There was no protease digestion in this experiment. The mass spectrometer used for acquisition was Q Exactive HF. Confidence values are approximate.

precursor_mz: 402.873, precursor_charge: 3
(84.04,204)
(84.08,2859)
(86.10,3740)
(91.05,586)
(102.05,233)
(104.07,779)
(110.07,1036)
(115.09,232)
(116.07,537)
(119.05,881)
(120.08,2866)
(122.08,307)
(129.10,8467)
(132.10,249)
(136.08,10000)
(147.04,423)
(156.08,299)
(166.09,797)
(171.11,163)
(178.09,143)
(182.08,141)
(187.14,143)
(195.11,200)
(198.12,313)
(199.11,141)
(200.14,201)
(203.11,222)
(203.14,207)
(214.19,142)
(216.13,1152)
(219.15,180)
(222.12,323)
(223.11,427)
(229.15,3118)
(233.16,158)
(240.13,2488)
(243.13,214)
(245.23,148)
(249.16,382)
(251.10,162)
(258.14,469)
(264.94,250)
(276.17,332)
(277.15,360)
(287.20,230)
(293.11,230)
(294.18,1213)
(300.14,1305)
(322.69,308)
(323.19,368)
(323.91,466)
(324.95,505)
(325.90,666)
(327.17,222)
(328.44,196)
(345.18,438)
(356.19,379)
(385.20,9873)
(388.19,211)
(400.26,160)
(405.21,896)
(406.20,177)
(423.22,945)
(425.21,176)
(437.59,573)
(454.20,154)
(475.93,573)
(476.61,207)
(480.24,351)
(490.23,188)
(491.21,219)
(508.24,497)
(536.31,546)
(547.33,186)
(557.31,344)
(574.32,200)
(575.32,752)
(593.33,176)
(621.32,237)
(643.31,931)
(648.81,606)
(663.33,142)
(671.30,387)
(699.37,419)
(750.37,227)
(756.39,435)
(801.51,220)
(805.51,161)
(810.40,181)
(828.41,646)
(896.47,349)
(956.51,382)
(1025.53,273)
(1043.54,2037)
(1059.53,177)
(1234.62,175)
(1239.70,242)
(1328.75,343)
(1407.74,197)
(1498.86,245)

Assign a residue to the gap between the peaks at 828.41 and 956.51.
Taking the difference yields 128.10, in agreement with lysine (K), residue mass 128.09.

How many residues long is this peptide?
It has 9 residues.

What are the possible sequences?
YSKEYIEKF 99%

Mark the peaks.
84.04,Imm-E-H2O
84.08,Imm-K-NH3
86.10,Imm-L/I
102.05,Imm-E
120.08,Imm-F
136.08,Imm-Y
166.09,y1
203.11,y3-H2O 2+
223.11,a2
251.10,b2
276.17,y2-H2O
277.15,y2-NH3
294.18,y2
327.17,internal SKE-H2O
345.18,internal SKE
405.21,y3-H2O
406.20,y3-NH3
423.22,y3
480.24,a4
490.23,b4-H2O
491.21,b4-NH3
508.24,b4
536.31,y4
643.31,a5
671.30,b5
699.37,y5
810.40,y6-H2O
828.41,y6
956.51,y7
1025.53,y8-H2O
1043.54,y8

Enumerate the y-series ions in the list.
y1, y2, y3, y4, y5, y6, y7 and y8.

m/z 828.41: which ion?
The peak at m/z 828.41 belongs to y6, i.e. the last 6 residues (EYIEKF), charge 1+.

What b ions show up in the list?
b2, b4 and b5.

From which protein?
Phosphatidylinositol 3-kinase regulatory subunit alpha (PIK3R1, P27986, Homo sapiens), residues 504 to 512.